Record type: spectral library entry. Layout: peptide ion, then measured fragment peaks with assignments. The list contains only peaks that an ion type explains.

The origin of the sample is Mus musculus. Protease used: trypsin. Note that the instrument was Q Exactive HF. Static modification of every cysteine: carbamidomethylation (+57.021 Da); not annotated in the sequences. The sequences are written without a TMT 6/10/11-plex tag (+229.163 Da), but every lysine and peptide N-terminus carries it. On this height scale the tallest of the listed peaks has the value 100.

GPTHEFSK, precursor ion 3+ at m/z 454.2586
120.081 ... 15 [immonium F]
230.170 ... 100 [whole tag]
249.098 ... 3 [internal HE-H2O]
259.197 ... 4 [a1+]
267.108 ... 4 [internal HE]
287.191 ... 25 [b1+]
311.679 ... 9 [b4++]
376.200 ... 4 [b5++]
376.275 ... 36 [y1+]
384.244 ... 6 [b2+]
457.297 ... 31 [a3+]
463.308 ... 33 [y2+]
467.282 ... 18 [b3-H2O+]
485.292 ... 63 [b3+]
489.269 ... 5 [y6++]
594.357 ... 7 [a4+]
610.376 ... 21 [y3+]
622.351 ... 5 [b4+]
739.419 ... 9 [y4+]
Confidence: 0.99

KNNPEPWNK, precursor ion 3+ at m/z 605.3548
227.103 ... 3 [internal PE]
230.170 ... 100 [whole tag]
256.145 ... 6 [internal PW-CO]
284.139 ... 7 [internal PW]
294.218 ... 3 [b1++]
351.239 ... 13 [b2++]
376.276 ... 38 [y1+]
398.183 ... 4 [internal PWN]
399.747 ... 4 [b3-NH3++]
408.261 ... 51 [b3++]
456.787 ... 11 [b4++]
473.293 ... 4 [y2-NH3+]
490.319 ... 30 [y2+]
521.309 ... 15 [b5++]
587.430 ... 7 [b1+]
658.387 ... 4 [y3-H2O+]
673.477 ... 3 [a2+]
676.398 ... 18 [y3+]
701.472 ... 5 [b2+]
755.441 ... 3 [y4-H2O+]
773.452 ... 41 [y4+]
815.515 ... 13 [b3+]
884.483 ... 7 [y5-H2O+]
999.548 ... 3 [y6+]
1013.613 ... 6 [a5+]
1041.610 ... 4 [b5+]
Confidence: 0.99